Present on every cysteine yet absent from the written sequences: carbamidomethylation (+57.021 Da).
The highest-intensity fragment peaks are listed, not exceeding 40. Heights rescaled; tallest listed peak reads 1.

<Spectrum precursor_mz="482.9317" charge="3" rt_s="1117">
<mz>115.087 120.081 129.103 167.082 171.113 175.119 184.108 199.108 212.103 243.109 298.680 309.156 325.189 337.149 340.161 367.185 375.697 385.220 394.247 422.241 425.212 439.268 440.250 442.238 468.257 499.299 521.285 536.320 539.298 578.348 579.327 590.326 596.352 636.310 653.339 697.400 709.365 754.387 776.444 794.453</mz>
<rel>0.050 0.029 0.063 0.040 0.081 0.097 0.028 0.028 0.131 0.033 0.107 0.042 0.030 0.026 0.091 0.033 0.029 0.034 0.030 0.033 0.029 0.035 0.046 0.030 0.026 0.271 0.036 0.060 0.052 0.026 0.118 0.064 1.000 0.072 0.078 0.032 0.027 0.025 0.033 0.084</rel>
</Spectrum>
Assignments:
- y1 +R, 175.119
- y4 +PNL, 499.299
- y5 +P, 596.352
- y5++, 298.680
- y6 +T, 697.400
- y7 +P, 794.453
- b2 +PN, 212.103
- b3 +Q, 340.161
- b4 +K, 468.257
- b5 +A, 539.298
- b6 +N, 653.339
- b7++ +P, 375.697
- y3-NH3, 385.220
- y5-NH3, 579.327
- y7-H2O, 776.444
- b5-H2O, 521.285
- b6-NH3, 636.310
- b7-NH3++, 367.185
- a2, 184.108
- int(PT-CO), 171.113
- int(PT), 199.108
- int(NQ), 243.109
- int(PPN), 309.156
- int(PNL), 325.189
- int(PPNL), 422.241
- int(NQKA), 442.238
Assignment: PNQKANPTPPNLR, probability 99%
Mods: none
Formula: C62H103N21O19
Monoisotopic mass: 1445.7739 Da
Precursor neutral mass: 1445.773 Da

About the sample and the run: Conditions of this sample: run type: standard. Ions fragmented via HCD. No biological sample was used; the peptides were synthesised.